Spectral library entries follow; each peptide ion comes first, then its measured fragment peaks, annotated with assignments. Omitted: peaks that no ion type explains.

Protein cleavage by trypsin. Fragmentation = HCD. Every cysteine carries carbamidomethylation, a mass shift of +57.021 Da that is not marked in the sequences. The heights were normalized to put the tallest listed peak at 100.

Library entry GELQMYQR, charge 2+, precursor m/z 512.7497
84.045	28	immonium E-H2O
86.097	100	immonium L/I
101.071	11	immonium Q
102.056	17	immonium E
104.053	42	immonium M
112.087	4	immonium R-NH3
136.076	34	immonium Y
158.093	5	y1-NH3+
159.076	16	a2+
175.119	31	y1+
187.072	21	b2+
303.177	4	y2+
466.241	10	y3+
597.281	24	y4+
708.317	8	y5-NH3+
725.340	15	y5+
838.424	8	y6+
Probability correct: 99%

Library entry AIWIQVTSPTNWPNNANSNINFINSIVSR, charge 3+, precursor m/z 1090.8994
242.150	10	internal-IQ
262.151	32	y2+
272.176	20	internal-IW-CO
295.141	9	internal-PTN-H2O
300.170	21	internal-IW
313.151	14	internal-PTN
326.145	8	internal-PNN
361.219	32	y3+
371.208	67	b3+
397.184	7	internal-PNNA
428.229	28	internal-WIQ
456.297	6	y4-H2O+
474.304	10	y4+
484.293	19	b4+
499.231	13	internal-PTNW
561.337	17	y5+
612.351	16	b5+
657.366	6	y6-H2O+
675.380	48	y6+
711.424	23	b6+
788.468	39	y7+
794.455	7	b7-H2O+
881.487	9	b8-H2O+
928.967	10	y17-NH3++
929.463	15	y17-NH3++ 13C
935.528	26	y8+
937.481	24	y17++
1030.518	9	y18++
1049.576	100	y9+
1162.664	23	y10+
1186.593	9	y21++
1276.698	19	y11+
1363.734	32	y12+
1397.733	12	b12+
1477.771	41	y13+
1548.808	16	y14+
1662.836	13	y15+
1856.943	24	y17-NH3+
1873.949	41	y17+
1874.962	52	y17+ 13C
Probability correct: 99%

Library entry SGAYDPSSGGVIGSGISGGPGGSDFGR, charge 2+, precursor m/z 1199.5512
175.119	12	y1+
216.098	20	b3+
232.140	6	y2+
279.097	7	internal-YD
379.208	44	y3+
485.235	23	internal-PSSGGV
494.188	17	b5+
765.306	10	b8+
792.362	24	y8+
849.386	17	y9+
879.346	8	b10+
906.405	28	y10+
952.965	33	y22++
953.461	52	y22++ 13C
978.422	17	b11+
993.439	50	y11+
1091.504	13	b12+
1106.517	8	y12+
1163.541	29	y13+
1250.588	23	y14+
1289.598	9	y15-H2O+
1307.598	100	y15+
1403.636	7	y16-NH3+
1420.682	59	y16+
1519.752	11	y17+
1520.756	12	y17+ 13C
1576.768	13	y18+
1633.807	31	y19+
1720.832	19	y20+
1807.845	11	y21+
1904.919	46	y22+
Probability correct: 99%

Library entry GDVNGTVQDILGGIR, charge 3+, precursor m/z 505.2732
143.118	5	internal-LG-CO
145.061	4	a2+
158.093	7	y1-NH3+
171.113	4	internal-LG
172.072	3	internal-NG
173.057	6	b2+
173.128	3	internal-TV-CO
175.119	23	y1+
201.124	10	internal-TV
214.118	4	internal-VN
228.134	11	internal-VQ
244.093	12	internal-QD
255.109	9	internal-NGT-H2O
258.169	4	y5++
271.178	4	y2-NH3+
272.124	7	b3+
273.121	4	internal-NGT
328.199	3	y3-NH3+
343.161	7	internal-VQD
345.225	10	y3+
385.219	10	y4-NH3+
386.168	3	b4+
402.246	100	y4+
498.303	4	y5-NH3+
515.331	96	y5+
526.224	4	b6-H2O+
527.213	6	b6-NH3+
625.294	5	b7-H2O+
628.419	15	y6+
643.305	3	b7+
743.443	23	y7+
854.468	4	y8-NH3+
868.375	4	b9-H2O+
869.367	4	b9-NH3+
871.496	10	y8+
886.386	5	b9+
970.566	5	y9+
Probability correct: 99%

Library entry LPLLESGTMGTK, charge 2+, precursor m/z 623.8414
86.097	100	immonium L/I
102.056	4	immonium E
129.103	14	y1-H2O+
130.087	7	y1-NH3+
147.113	13	y1+
183.149	56	a2+
199.181	12	internal-LL-CO
211.144	60	b2+
227.175	7	internal-LL
305.182	12	y3+
324.228	22	b3+
436.225	6	y4+
453.270	4	internal-PLLE
567.297	23	y11++
594.288	7	y6+
681.325	23	y7+
792.352	4	y8-H2O+
810.366	28	y8+
923.451	41	y9+
1036.535	25	y10+
1133.583	4	y11+
1134.583	5	y11+ 13C
Probability correct: 99%